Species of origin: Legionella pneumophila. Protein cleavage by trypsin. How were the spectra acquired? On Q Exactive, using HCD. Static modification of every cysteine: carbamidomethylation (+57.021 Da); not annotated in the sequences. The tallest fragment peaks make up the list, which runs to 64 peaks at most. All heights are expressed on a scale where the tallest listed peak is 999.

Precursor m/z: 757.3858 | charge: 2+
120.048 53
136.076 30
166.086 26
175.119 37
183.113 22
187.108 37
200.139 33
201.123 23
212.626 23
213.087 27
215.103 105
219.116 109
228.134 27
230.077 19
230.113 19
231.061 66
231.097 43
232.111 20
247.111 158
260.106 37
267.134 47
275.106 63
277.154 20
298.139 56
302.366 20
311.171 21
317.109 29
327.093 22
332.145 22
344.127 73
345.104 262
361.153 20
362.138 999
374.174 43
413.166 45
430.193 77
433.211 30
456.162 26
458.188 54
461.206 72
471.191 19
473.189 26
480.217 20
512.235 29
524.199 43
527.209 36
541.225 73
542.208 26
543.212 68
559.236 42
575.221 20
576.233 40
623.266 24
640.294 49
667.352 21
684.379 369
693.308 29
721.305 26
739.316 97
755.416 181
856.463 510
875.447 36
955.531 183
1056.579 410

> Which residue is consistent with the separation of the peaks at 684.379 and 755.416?
The two peaks differ by 71.037; this matches alanine (A), residue mass 71.037.

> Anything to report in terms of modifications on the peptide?
None.

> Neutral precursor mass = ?
1512.757 Da, where the mass equals 2 times (m/z − 1.00728).

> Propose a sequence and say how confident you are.
- DDNITVTAPNGQIR	99%

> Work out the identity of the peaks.
ion	m/z
y1	175.119
int TV-H2O	183.113
int NI-CO	200.139
int TV	201.123
int NI	228.134
int DN	230.077
b2	231.061
a3	317.109
b3-H2O	327.093
b3	345.104
a4	430.193
b4	458.188
b5-H2O	541.225
b5-NH3	542.208
b5	559.236
b6-H2O	640.294
y6-NH3	667.352
y6	684.379
y7	755.416
y8	856.463
y9	955.531
y10	1056.579

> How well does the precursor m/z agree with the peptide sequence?
Theoretical m/z 757.3839; mass error +2.5 ppm.

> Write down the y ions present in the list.
y1, y6, y7, y8, y9 and y10.